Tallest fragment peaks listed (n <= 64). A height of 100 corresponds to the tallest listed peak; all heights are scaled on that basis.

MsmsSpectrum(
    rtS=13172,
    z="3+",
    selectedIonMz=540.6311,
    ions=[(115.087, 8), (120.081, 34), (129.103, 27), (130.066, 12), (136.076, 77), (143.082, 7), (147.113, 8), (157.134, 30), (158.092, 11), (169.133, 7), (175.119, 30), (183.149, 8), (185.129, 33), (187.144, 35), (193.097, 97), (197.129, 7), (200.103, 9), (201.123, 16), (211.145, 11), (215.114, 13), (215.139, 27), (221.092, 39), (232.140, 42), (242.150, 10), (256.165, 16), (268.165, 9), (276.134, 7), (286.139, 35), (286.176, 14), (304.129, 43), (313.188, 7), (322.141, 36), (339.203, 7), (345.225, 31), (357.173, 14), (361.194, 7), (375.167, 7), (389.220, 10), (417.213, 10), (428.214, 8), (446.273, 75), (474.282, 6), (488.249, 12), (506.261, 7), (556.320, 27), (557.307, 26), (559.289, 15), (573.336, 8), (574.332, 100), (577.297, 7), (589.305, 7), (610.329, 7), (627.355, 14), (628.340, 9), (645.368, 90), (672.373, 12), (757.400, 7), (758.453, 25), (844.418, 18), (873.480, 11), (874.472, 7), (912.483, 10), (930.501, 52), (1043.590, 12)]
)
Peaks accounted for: y1 +R at 175.119, y2 +G at 232.140, y3 +L at 345.225, y4 +T at 446.273, y5 +Q at 574.332, y6 +A at 645.368, y7 +L at 758.453, y8 +D at 873.480, y9 +G at 930.501, y10 +L at 1043.590, b2 +GY at 221.092, b3 +T at 322.141, b5 +LA at 506.261, b6 +A at 577.297, y1-NH3 at 158.092, y2-NH3 at 215.114, y5-H2O at 556.320, y5-NH3 at 557.307, y6-H2O at 627.355, y6-NH3 at 628.340, y9-H2O at 912.483, b3-H2O at 304.129, b4-H2O at 417.213, b5-H2O at 488.249, b6-H2O at 559.289, b7-H2O at 672.373, b9-H2O at 844.418, a2 at 193.097, internal AA-CO at 115.087, internal AA at 143.082, internal LA-CO at 157.134, internal LA at 185.129, internal TL-CO at 187.144, internal TL-H2O at 197.129, internal AQ at 200.103, internal TL at 215.139, internal ALG at 242.150, internal LAA at 256.165, internal TLA-H2O at 268.165, internal LGD at 286.139, internal TLA at 286.176, internal LAQ at 313.188, internal DLAQ at 428.214, imm(Y) at 136.076
Top candidate: GYTLAALGDLAQTLGR 0.99
Formula: C71H118N20O23 | Calculated monoisotopic mass: 1618.8679 Da | Precursor error: +2.2 ppm | Bonds covered: 13 of 15

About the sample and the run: Biological source: Homo sapiens. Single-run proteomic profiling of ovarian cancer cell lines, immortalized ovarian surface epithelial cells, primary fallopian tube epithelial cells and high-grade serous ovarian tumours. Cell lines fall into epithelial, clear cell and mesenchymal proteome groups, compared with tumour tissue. Conditions of this sample: material: cell line; strain: OVCAR5. Enzyme used for proteolysis: trypsin. Fragmented by HCD.